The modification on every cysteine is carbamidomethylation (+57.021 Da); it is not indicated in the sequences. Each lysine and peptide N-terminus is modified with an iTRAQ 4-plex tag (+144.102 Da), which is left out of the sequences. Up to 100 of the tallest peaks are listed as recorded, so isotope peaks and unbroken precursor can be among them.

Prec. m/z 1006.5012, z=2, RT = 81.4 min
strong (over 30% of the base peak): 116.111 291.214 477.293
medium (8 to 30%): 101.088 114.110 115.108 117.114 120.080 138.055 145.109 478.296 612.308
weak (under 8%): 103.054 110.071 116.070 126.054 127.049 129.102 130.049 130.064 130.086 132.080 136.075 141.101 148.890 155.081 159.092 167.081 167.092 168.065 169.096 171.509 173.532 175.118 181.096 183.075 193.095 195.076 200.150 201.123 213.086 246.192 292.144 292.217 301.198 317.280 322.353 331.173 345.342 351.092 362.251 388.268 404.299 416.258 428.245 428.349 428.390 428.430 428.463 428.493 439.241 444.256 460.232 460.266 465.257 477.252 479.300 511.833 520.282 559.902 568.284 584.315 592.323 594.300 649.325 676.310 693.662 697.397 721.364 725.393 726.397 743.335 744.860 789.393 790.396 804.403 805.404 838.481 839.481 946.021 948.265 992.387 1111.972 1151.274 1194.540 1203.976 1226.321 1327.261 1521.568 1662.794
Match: M(ox)GPTELLIEM(ox)EDWK, firm
Mods: oxidation on M1 and oxidation on M10
Chemical formula: C83[13C]6H142N18[15N]2O28S2
Monoisotopic mass: 2010.9886 Da
Matched intensity: 60%
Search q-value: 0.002
Protein match: Fibrinogen beta chain (FGB, P02675)
Order not fixed by the main ion series: G2-E5, L7-M10
Fragment assignments: reporter ion = 114.110; reporter ion = 115.108; reporter ion = 116.111; reporter ion = 117.114; whole tag = 145.109; imm W = 159.092; y1+ = 291.214; b1+ = 292.144; y1+ isotope = 292.217; y2-NH3+ = 460.266; y2+ = 477.293; y2+ isotope = 478.296; y2+ 2nd isotope = 479.300; y3+ = 592.323; y8++ = 612.308; b5+ = 676.310; y4+ = 721.364; b6-CH4SO+ = 725.393; b6-CH4SO+ isotope = 726.397; b6+ = 789.393; b6+ isotope = 790.396; y5-CH4SO+ = 804.403; y5-CH4SO+ isotope = 805.404; b7-CH4SO+ = 838.481; b7-CH4SO+ isotope = 839.481

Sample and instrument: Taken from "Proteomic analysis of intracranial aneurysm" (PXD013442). This sample is of Homo sapiens origin. Conditions of this sample: material: brain vessel tissue; groups in itraq mix: control and three intracranial aneurysm subgroups (pooled). The peptides come from proteins digested with trypsin. Spectra from LTQ Orbitrap, fragmentation method HCD.